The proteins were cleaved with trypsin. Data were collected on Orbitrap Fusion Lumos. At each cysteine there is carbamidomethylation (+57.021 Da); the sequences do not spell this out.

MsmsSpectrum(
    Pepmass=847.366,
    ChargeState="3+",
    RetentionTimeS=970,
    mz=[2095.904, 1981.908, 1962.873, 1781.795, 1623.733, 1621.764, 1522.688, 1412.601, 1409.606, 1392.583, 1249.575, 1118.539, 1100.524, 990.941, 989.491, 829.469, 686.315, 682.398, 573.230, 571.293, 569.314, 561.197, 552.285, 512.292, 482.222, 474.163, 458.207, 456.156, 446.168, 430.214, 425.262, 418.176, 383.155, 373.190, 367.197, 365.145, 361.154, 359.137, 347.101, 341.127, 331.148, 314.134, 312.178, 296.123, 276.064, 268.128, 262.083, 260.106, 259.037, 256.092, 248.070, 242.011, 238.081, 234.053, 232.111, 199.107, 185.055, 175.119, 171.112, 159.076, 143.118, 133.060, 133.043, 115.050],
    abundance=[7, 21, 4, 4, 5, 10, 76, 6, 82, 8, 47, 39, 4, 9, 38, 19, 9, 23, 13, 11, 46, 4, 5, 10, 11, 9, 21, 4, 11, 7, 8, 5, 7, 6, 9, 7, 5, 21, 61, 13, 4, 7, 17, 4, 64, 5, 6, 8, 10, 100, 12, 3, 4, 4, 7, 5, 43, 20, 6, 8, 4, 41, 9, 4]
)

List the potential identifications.
DCAVDPTCVLCMECFLGSIHR (confidence 99%)

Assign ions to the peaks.
133.043: imm C(cam)
143.118: internal AV-CO
171.112: internal AV
175.119: y1
199.107: internal PT
232.111: internal CV-CO
248.070: a2
260.106: internal CV
262.083: internal TC
276.064: b2
296.123: internal DPT-H2O
312.178: y2
314.134: internal DPT
341.127: internal PTC-H2O
347.101: b3
359.137: internal PTC
361.154: internal TCV
373.190: internal CVL
418.176: a4
425.262: y3
446.168: b4
458.207: internal PTCV
474.163: internal DPTC
512.292: y4
552.285: y5-NH3
561.197: b5
569.314: y5
571.293: internal PTCVL
682.398: y6
829.469: y7
989.491: y8
1100.524: y9-H2O
1118.539: y9
1249.575: y10
1392.583: y11-NH3
1409.606: y11
1522.688: y12
1621.764: y13
1781.795: y14
1962.873: y16-NH3